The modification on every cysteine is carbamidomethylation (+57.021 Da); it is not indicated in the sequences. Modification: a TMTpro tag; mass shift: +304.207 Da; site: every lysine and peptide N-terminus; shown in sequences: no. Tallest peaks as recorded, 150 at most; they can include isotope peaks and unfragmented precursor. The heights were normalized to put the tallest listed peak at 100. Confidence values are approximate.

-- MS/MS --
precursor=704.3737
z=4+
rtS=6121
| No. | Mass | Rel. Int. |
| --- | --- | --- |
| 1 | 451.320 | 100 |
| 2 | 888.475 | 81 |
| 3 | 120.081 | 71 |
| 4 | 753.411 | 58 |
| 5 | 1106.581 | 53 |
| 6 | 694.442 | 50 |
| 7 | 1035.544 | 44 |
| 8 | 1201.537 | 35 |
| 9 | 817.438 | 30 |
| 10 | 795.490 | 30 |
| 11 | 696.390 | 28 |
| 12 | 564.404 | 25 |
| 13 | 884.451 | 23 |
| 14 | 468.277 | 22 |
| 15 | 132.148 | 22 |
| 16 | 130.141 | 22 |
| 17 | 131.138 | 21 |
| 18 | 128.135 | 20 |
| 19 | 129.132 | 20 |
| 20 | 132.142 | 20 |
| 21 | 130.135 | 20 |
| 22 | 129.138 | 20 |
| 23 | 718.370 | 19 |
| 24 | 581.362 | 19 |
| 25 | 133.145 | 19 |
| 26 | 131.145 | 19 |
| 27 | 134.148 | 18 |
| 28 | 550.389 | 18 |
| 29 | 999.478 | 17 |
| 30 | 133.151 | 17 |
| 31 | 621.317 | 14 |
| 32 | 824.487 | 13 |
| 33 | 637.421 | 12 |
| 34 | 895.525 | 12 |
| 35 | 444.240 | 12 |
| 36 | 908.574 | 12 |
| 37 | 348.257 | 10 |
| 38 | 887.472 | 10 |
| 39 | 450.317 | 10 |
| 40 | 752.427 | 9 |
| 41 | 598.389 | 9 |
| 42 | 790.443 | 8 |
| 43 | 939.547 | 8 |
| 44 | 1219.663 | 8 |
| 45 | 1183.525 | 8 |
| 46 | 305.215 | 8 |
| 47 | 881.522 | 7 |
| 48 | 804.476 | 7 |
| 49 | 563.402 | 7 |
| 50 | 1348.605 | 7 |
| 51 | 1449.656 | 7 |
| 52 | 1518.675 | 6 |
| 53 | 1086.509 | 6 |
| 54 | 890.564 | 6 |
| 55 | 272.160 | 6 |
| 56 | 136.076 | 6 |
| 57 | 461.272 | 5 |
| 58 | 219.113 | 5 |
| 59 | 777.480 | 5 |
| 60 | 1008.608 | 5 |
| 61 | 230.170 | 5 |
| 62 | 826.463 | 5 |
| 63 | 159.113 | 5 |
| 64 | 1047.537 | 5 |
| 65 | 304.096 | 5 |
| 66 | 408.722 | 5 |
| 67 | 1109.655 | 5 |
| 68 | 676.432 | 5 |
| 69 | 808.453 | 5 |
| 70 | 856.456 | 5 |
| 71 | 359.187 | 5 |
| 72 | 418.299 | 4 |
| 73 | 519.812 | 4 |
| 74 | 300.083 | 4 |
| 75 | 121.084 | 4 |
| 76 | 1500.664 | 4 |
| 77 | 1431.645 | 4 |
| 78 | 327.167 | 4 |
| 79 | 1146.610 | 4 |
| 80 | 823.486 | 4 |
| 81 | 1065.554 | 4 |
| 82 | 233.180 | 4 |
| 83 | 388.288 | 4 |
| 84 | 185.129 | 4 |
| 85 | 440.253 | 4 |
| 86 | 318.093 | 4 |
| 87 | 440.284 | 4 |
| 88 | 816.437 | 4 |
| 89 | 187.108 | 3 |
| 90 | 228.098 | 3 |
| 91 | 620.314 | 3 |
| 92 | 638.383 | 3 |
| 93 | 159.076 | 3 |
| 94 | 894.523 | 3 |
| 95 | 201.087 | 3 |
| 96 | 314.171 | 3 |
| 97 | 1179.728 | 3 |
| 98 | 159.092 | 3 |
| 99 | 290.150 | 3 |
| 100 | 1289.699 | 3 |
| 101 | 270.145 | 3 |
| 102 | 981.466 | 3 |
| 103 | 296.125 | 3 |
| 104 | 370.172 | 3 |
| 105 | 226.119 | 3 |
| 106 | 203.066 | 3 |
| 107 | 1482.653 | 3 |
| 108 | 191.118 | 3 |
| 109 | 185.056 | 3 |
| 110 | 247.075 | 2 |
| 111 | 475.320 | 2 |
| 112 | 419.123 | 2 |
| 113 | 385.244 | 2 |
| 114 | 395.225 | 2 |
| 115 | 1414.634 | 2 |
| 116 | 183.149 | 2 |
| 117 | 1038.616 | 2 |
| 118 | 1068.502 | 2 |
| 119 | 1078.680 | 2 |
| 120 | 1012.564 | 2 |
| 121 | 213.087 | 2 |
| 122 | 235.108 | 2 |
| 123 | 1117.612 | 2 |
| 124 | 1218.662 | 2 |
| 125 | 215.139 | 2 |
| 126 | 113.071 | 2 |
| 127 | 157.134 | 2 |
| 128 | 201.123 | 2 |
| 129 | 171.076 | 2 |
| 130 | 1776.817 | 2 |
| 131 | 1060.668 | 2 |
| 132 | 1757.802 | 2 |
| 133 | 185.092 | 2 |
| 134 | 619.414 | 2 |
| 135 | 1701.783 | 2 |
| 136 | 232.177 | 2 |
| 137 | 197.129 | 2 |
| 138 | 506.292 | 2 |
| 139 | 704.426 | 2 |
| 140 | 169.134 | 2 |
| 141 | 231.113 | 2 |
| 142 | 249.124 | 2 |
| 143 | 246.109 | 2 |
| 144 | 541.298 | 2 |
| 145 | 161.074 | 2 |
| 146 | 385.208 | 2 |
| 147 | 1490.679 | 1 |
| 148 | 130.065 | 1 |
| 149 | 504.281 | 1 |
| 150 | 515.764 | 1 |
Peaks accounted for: 451.320: y1 +K; 550.389: y2 +V; 637.421: y3 +S; 694.442: y4 +G; 795.490: y5 +T; 908.574: y6 +L; 1078.680: y8 +GL; 1179.728: y9 +T; 468.277: b1 +Y; 581.362: b2 +L; 696.390: b3 +D; 753.411: b4 +G; 884.451: b5 +M; 999.478: b6 +D; 1086.509: b7 +S; 1201.537: b8 +D; 1348.605: b9 +F; 1449.656: b10 +T; 619.414: y3-18; 676.432: y4-18; 777.480: y5-18; 890.564: y6-18; 1060.668: y8-18; 981.466: b6-18; 1068.502: b7-18; 1183.525: b8-18; 1431.645: b10-18; 1518.675: b11-18; 440.284: a1; 856.456: a5; 159.076: int(TG); 159.113: int(SV-28); 185.056: int(DS-18); 187.108: int(SV); 197.129: int(LT-18); 201.123: int(VT); 203.066: int(DS); 215.139: int(LT); 228.098: int(TGS-18); 231.113: int(FT-18); 246.109: int(TGS); 247.075: int(MD); 249.124: int(FT); 272.160: int(TGL); 300.083: int(DSD-18); 304.096: int(DGM); 318.093: int(DSD); 385.244: int(TGLL); 419.123: int(DGMD); 120.081: immonium F; 136.076: immonium Y; 305.215: whole tag; 128.135: tag reporter; 129.132: tag reporter; 129.138: tag reporter; 130.135: tag reporter; 130.141: tag reporter; 131.138: tag reporter; 131.145: tag reporter; 132.142: tag reporter; 132.148: tag reporter; 133.145: tag reporter; 133.151: tag reporter; 134.148: tag reporter; 121.084: immonium F isotope
Peptide matches: {"YLDGMDSDFTSVTGLLTGSVK": 0.99}
Monoisotopic mass: 2813.4654 Da
Precursor mass error: +0.1 ppm
Source protein: BET1-like protein (Bet1l, O35152)
Residues: 52-72
Order taken from the database: S11-V12, G14-L15

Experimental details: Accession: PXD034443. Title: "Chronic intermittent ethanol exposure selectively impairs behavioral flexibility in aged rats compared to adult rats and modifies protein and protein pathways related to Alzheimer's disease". The origin of the sample is Rattus norvegicus. The sample: material: hippocampus; time: aged (70 weeks old at start); tmt mix: ethanol gavage and water gavage rats; fraction: 9. Proteolysis was carried out with trypsin. For these measurements the instrument was Q Exactive HF.